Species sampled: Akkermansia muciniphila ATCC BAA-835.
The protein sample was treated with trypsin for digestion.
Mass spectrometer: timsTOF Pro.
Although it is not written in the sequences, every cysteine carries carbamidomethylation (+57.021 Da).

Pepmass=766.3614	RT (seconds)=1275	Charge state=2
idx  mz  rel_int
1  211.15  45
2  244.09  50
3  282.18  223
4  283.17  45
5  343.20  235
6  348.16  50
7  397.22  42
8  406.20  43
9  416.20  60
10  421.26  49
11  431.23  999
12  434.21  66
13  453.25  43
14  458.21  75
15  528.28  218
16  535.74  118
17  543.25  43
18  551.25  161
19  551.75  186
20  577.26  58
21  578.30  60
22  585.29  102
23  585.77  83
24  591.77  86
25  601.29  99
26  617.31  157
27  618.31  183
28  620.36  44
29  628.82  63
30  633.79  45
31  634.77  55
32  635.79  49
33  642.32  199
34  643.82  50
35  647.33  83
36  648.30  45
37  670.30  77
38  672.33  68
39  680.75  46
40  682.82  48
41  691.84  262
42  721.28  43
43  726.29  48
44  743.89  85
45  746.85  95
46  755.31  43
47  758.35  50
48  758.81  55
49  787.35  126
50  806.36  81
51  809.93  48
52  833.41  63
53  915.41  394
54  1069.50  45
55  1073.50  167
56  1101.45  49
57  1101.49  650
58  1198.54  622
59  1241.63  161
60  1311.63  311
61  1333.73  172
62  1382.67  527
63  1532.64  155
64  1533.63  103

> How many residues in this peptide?
It has 13 residues.

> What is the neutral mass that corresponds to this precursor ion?
Taking the proton mass 1.00728 off the m/z and then multiplying by 2 gives 1530.708 Da.

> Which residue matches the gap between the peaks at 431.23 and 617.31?
For a gap of 186.08, the match is tryptophan (W), with residue mass 186.08.

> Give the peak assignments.
int. DQ 244.09, int. PLA 282.18, y4 431.23, b8^2 458.21, b4 528.28, b9^2 551.25, b9^2 isotope 551.75, b5 585.29, y5 617.31, b6 672.33, b12-H2O^2 682.82, b12^2 691.84, b7 787.35, b8 915.41, a9 1073.50, b9 1101.49, b10 1198.54, b11 1311.63, b12 1382.67

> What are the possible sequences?
1. REEIGSDQWPLAM: almost certain

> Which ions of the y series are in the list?
y4 and y5.

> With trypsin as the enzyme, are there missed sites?
1 (after R1).